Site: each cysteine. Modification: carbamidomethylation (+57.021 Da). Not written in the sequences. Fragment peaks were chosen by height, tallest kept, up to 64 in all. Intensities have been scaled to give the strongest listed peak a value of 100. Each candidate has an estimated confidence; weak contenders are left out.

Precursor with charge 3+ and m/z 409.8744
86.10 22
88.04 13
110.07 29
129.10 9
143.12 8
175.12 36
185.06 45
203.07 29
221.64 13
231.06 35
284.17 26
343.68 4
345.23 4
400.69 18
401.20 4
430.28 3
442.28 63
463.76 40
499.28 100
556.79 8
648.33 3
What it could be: {"DDAARQEPAVR": "99%"}
Mods: none | Formula: C49H82N18O19 | Theoretical neutral mass: 1226.6004 Da | Mass error: +0.8 ppm | Share of listed intensity explained: 67% | Bonds covered: 6 of 10 | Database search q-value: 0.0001 | Protein match: ATP-dependent RNA helicase RhlE (rhlE, Q88D48) | Residues: 570-580 | Residues whose order the peaks leave open: A4-E7, A9-V10
Explained peaks: 499.28 y9^2, 442.28 y4, 463.76 y8^2, 175.12 y1, 231.06 b2, 203.07 a2, 88.04 a1, 221.64 y4^2, 556.79 y10^2, 345.23 y3

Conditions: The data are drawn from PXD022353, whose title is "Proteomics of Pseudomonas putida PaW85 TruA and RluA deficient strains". The sample comes from Pseudomonas putida KT2440. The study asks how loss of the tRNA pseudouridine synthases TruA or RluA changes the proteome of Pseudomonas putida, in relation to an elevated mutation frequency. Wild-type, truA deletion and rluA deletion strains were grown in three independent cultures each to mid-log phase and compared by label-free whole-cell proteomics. Experimental condition: strain: PaW85 (KT2440 isogenic); material: whole cells; genotype: truA deletion; medium: M9 glucose + casamino acids; time: mid-log phase. Proteolysis: trypsin. Source instrument: LTQ Orbitrap XL.